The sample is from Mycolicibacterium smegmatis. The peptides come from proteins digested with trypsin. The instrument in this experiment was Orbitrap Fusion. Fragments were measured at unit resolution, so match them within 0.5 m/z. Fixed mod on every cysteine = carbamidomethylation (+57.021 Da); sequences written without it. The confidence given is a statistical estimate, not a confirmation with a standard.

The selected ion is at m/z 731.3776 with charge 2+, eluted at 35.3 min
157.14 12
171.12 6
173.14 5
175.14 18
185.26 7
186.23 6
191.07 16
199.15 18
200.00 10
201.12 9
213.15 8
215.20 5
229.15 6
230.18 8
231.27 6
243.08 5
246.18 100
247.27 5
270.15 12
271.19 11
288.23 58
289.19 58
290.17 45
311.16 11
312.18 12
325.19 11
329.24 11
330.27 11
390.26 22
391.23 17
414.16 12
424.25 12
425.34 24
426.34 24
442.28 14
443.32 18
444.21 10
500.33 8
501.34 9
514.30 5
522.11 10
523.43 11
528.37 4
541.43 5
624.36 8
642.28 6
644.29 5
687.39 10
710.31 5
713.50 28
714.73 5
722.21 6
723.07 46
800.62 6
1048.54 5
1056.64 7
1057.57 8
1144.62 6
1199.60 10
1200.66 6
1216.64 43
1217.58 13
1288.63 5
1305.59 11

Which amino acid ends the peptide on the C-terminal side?
That is arginine (R).

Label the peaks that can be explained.
y1 +R = 175.14; y2 +A = 246.18; y10 = 1048.54; y12 +QE = 1305.59; b3 +RQE = 414.16; b6 +AAM = 687.39; b7 +L = 800.62; b11 = 1216.64; y1-H2O = 157.14; y2-NH3 = 229.15; y12-NH3 = 1288.63; b11-NH3 = 1199.60; a5 = 528.37; b11-NH3 13C = 1200.66; b11 13C = 1217.58

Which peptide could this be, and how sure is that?
* RQEAAMLLSTDAR (confidence 0.99)

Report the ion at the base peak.
m/z 246.18 is y2: the last 2 residues (AR), charge 1+.

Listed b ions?
b3, b6, b7 and b11.

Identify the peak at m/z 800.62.
Peak m/z 800.62 -> b7: the first 7 residues (RQEAAML), charge 1+.